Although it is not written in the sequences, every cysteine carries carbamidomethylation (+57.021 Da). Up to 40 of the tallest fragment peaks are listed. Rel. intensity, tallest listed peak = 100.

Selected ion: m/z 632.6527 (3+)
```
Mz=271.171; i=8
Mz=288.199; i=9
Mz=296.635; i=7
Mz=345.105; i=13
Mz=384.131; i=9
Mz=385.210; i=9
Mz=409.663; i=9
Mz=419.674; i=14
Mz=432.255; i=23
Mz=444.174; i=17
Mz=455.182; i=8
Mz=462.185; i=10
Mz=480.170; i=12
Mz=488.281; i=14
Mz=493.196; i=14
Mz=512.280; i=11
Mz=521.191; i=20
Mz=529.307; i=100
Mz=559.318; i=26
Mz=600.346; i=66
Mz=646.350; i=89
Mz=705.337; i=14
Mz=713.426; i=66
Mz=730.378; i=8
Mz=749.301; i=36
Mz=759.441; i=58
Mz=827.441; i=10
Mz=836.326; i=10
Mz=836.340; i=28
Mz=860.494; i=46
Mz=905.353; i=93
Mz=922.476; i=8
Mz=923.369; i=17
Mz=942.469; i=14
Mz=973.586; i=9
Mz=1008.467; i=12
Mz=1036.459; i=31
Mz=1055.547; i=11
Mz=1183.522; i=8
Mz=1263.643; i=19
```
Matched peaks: y4+ 432.255; y5+ +P 529.307; y6+ +A 600.346; y7+ +I 713.426; y8+ +F 860.494; y9+ +L 973.586; b3+ +HMD 384.131; b4+ +H 521.191; b6+ +VE 749.301; b7+ +S 836.340; b8+ +S 923.369; b8++ 462.185; b9+ +L 1036.459; b10+ +F 1183.522; y5-NH3+ 512.280; b7-H2O++ 409.663; b8-H2O+ 905.353; a4+ 493.196
Assignment: HMDHVESSLFIAPGTVR, confident
Modifications: none
Formula: C83H130N24O25S
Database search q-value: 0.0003
Protein's organism: Mus musculus
Precursor neutral mass: 1894.936 Da

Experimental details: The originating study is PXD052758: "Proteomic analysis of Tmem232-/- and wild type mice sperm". Species sampled: Mus musculus. Recorded for this sample: material: sperm from caudal epididymis; time: 8 weeks old; multiplexed genotypes: Tmem232 knockout and wild type. The peptides result from digestion with trypsin. The spectra were recorded on timsTOF Pro. Fragment peaks have been charge-reduced to 1+ wherever their charge could be determined.